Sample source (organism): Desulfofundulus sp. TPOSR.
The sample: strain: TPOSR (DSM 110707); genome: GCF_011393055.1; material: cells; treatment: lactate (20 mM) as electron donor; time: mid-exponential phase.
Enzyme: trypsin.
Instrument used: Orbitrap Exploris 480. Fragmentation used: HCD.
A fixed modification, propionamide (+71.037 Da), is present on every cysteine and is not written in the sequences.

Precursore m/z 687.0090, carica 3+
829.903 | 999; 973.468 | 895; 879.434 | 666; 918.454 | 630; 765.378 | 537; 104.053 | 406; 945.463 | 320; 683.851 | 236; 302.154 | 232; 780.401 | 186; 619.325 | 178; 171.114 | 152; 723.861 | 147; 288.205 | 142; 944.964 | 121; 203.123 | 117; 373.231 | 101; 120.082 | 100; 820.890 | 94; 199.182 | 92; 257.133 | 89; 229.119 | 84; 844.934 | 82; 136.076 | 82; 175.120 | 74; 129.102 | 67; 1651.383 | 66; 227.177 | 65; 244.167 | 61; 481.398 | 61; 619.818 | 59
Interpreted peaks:
y1	175.120
y2	288.205
y10^2	619.325
y11^2	683.851
y12^2	765.378
y13^2	829.903
y14^2	879.434
y15^2	944.964
y16^2	973.468
b2	171.114
b3	302.154
y13-H2O^2	820.890
int(VE)	229.119
imm. M	104.053
imm. F	120.082
imm. Y	136.076
Call: IGMVEYESFMARVEELR (very strong, 99%)
Mods: none; Elemental formula: C90H143N23O28S2; Theoretical neutral mass: 2057.9914 Da; Precursor error: +6.7 ppm; Bonds covered: 9 of 16; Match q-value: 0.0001; Residues whose order the peaks leave open: S8-E15